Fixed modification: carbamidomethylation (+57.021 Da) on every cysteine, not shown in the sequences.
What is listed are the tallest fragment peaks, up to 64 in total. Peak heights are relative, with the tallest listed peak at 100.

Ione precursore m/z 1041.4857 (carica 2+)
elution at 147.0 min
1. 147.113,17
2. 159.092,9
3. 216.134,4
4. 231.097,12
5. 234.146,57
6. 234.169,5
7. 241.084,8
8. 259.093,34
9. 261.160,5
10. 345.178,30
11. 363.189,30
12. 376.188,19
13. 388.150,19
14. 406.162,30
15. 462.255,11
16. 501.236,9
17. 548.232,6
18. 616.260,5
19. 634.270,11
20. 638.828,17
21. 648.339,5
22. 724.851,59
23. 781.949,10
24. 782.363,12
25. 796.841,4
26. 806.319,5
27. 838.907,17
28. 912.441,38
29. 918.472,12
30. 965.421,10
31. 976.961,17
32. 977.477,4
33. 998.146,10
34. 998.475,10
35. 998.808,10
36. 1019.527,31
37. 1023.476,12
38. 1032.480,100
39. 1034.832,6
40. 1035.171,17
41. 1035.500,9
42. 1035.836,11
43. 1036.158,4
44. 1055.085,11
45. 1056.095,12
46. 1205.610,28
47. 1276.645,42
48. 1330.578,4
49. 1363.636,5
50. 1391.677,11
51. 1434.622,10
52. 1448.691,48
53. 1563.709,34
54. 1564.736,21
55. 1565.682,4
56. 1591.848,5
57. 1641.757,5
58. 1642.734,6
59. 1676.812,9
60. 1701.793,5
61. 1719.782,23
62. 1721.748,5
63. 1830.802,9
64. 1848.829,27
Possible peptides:
* EQ[Deamidated]FLDGDAWTNRWVESK | near certain
Modified residues: deamidation on Q2 | Calculated monoisotopic mass: 2080.9490 Da | Precursor error: +3.8 ppm | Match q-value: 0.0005 | Taxon: Mus musculus
What each peak is: 147.113 = y1, 159.092 = imm W, 216.134 = y2-H2O, 231.097 = a2, 234.146 = y2, 241.084 = b2-H2O, 259.093 = b2, 261.160 = int(FL), 345.178 = y3-H2O, 363.189 = y3, 376.188 = int(FLD), 388.150 = b3-H2O, 406.162 = b3, 462.255 = y4, 501.236 = b4-H2O, 616.260 = b5-H2O, 634.270 = b5, 638.828 = y10++, 648.339 = y5, 724.851 = y12++, 782.363 = y13++, 806.319 = b7, 838.907 = y14++, 912.441 = y15++, 918.472 = y7, 976.961 = y16++, 1019.527 = y8, 1032.480 = p-H2O++, 1205.610 = y9, 1276.645 = y10, 1391.677 = y11, 1434.622 = b12, 1448.691 = y12, 1563.709 = y13, 1676.812 = y14, 1719.782 = b14, 1830.802 = b15-H2O, 1848.829 = b15

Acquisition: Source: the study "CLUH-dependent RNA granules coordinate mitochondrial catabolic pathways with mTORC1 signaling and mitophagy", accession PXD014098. The biological material was derived from Mus musculus. The sample: material: primary hepatocytes; genotype: liver-specific Cluh knockout. The protein sample was treated with trypsin for digestion. Mass spectrometer: Q Exactive. Fragmentation method: HCD.